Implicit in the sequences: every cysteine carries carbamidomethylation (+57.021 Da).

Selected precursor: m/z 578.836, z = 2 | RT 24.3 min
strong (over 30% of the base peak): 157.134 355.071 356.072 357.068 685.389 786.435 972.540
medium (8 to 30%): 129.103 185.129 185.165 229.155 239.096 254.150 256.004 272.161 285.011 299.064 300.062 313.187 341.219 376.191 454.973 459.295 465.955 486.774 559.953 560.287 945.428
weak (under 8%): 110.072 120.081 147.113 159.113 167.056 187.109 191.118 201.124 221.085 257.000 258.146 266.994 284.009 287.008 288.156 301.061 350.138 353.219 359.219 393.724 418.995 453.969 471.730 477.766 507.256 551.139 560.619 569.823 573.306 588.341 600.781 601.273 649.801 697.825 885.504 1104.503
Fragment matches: {"y1 +K": 147.113, "y4 +PSK": 459.295, "y5 +E": 588.341, "y6 +P": 685.389, "y7 +T": 786.435, "y7(2+)": 393.724, "y8 +V": 885.504, "y9 +S": 972.540, "y9(2+)": 486.774, "b2 +AL": 185.129, "b3 +S": 272.161, "y1-H2O": 129.103, "y9-H2O(2+)": 477.766, "b3-H2O": 254.150, "b4-H2O": 353.219, "a2": 157.134, "precursor-H2O(2+)": 569.823, "internal-SVT": 288.156, "internal-PSK": 313.187}
Putative peptide: ALSVTPEPSKK, probability 0.99
PTMs: none
Molecular formula: C51H89N13O17
Calculated monoisotopic mass: 1155.6499 Da
Matched intensity: 39%
Bond coverage: 7 of 10
Source protein: Cobalamin binding intrinsic factor (CBLIF, P27352)
Location: 232-242
Species: Homo sapiens
Precursor neutral mass: 1155.657 Da

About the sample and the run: The sample material stems from Homo sapiens. Precursor fragmentation: HCD.